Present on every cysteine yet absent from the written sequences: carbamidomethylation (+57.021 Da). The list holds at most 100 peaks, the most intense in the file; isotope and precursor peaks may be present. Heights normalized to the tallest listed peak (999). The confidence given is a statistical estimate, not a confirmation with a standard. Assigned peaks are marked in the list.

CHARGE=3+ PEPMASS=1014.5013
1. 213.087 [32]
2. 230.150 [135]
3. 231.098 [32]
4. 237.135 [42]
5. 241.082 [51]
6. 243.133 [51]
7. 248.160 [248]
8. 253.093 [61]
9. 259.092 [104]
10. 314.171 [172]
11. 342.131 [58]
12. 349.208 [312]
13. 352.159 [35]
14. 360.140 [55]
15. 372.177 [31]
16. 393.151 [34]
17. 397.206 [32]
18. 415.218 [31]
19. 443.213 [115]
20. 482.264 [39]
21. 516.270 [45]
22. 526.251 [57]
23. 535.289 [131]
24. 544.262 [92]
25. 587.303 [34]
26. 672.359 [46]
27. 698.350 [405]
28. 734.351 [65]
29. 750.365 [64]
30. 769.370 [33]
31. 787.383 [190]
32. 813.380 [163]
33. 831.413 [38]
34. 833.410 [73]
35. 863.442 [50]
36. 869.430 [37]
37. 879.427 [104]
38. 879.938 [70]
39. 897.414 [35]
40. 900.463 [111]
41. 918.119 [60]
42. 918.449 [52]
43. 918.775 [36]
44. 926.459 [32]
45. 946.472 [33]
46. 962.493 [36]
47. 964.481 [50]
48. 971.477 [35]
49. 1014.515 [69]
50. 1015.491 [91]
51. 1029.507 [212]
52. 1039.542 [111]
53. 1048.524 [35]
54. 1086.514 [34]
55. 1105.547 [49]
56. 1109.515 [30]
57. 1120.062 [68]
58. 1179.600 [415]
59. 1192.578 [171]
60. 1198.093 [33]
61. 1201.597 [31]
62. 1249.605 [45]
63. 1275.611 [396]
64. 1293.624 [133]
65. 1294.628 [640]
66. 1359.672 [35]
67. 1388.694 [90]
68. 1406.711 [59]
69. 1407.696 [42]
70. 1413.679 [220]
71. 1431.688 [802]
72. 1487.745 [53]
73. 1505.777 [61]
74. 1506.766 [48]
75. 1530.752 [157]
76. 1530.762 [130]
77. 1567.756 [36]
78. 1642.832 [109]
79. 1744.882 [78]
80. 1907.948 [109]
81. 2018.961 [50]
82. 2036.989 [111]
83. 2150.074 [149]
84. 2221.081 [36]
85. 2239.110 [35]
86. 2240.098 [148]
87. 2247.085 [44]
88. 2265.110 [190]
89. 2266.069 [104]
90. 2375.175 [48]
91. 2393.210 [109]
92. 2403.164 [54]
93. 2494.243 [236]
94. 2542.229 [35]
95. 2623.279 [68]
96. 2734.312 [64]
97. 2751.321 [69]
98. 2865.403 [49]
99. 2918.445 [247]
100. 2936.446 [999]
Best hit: unknown

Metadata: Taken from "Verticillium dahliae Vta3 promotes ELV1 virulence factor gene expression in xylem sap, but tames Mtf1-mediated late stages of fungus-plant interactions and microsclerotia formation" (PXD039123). Species sampled: Verticillium dahliae JR2. Experimental condition: strain: JR2; material: mycelium; medium: potato dextrose medium; time: 5 days growth; extract: GFP-Trap pull-down eluate. Enzyme used for proteolysis: trypsin. Spectra from Q Exactive HF. Multiply charged fragments may be listed at their singly charged m/z, since the data were charge-deconvoluted.